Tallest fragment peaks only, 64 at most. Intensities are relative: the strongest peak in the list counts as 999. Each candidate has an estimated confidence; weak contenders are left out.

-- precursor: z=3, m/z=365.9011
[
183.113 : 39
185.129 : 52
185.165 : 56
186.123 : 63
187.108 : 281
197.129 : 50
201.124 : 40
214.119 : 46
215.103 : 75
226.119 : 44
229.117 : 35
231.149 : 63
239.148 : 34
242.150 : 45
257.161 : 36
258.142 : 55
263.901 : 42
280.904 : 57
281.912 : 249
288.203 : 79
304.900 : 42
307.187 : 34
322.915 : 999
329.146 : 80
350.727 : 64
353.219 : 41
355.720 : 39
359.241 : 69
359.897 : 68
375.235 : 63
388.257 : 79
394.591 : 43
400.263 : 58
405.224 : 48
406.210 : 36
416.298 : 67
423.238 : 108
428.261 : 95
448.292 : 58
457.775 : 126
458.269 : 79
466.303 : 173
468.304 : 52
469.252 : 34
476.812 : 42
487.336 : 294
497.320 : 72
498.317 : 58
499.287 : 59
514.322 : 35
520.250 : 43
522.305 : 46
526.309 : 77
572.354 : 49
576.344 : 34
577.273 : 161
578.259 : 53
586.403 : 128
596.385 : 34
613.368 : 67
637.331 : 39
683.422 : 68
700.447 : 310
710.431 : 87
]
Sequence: QLKLPQIQK [0.90]
Elemental formula: C50H90N14O13 | Calculated mass: 1094.6812 Da | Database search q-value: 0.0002 | Neutral mass: 1094.681 Da
Assigned peaks:
242.15  b2
257.16  y2-H2O
258.14  y2-NH3
307.19  y5++
353.22  b3-NH3
359.90  precursor-H2O+++
388.26  y3
466.30  b4-NH3
499.29  y4-NH3
613.37  y5
Probably mixed in: ALDVNVALRK, 3+, precursor 366.89. Ions: b2 185.13, y3 416.30, y4 487.34, y5 586.40, y6 700.45

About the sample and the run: Organism(s): Homo sapiens. Sample details: health: colorectal cancer. enzyme=trypsin. MS2 spectra: HCD, acquired on Q Exactive.